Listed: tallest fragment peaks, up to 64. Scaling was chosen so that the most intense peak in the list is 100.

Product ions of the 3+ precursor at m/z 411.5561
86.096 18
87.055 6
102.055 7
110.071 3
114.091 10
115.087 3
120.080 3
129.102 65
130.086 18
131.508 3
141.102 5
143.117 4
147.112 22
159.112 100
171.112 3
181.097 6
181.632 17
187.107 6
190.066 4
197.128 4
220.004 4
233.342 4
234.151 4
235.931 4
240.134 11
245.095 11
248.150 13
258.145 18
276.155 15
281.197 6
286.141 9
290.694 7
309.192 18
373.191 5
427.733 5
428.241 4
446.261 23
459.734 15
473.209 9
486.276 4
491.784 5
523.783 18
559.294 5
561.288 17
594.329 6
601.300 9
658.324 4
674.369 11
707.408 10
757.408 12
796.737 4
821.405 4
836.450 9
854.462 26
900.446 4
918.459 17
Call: SVKPM(ox)LDGLEK - confident
Modifications: oxidation on M5; Formula: C53H93N13O18S; Mass error: -1.4 ppm; Intensity explained: 73%; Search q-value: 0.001; Measured neutral mass: 1231.646 Da; Stretches of unproven order: S1-V2, G8-L9
Marked peaks:
86.096 18 imm. L/I
87.055 6 unassigned
102.055 7 imm. E
110.071 3 unassigned
114.091 10 unassigned
115.087 3 unassigned
120.080 3 unassigned
129.102 65 y1-H2O
130.086 18 y1-NH3
131.508 3 unassigned
141.102 5 unassigned
143.117 4 GL-CO internal
147.112 22 y1
159.112 100 a2
171.112 3 GL internal
181.097 6 unassigned
181.632 17 unassigned
187.107 6 b2
190.066 4 unassigned
197.128 4 unassigned
220.004 4 unassigned
233.342 4 unassigned
234.151 4 unassigned
235.931 4 unassigned
240.134 11 unassigned
245.095 11 PM(ox) internal
248.150 13 unassigned
258.145 18 y2-H2O
276.155 15 y2
281.197 6 unassigned
286.141 9 LDG internal
290.694 7 unassigned
309.192 18 unassigned
373.191 5 KPM(ox) internal
427.733 5 y8-CH4SO 2+
428.241 4 unassigned
446.261 23 y4
459.734 15 y8 2+
473.209 9 PM(ox)LD internal
486.276 4 KPM(ox)L internal
491.784 5 y9-CH4SO 2+
523.783 18 y9 2+
559.294 5 b5
561.288 17 y5
594.329 6 unassigned
601.300 9 unassigned
658.324 4 unassigned
674.369 11 y6
707.408 10 unassigned
757.408 12 y7-CH4SO
796.737 4 unassigned
821.405 4 y7
836.450 9 unassigned
854.462 26 y8-CH4SO
900.446 4 y8-H2O
918.459 17 y8

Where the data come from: Sample source (organism): Arabidopsis thaliana. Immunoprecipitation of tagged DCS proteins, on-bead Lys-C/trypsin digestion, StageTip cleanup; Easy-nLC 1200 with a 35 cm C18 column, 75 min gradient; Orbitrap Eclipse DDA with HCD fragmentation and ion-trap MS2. The sample: genotype: DCS1 overexpression (YFP tag); treatment: immunoprecipitation bait DCS1 (YFP tag). Cleavage enzyme: trypsin. Which fragmentation method? HCD.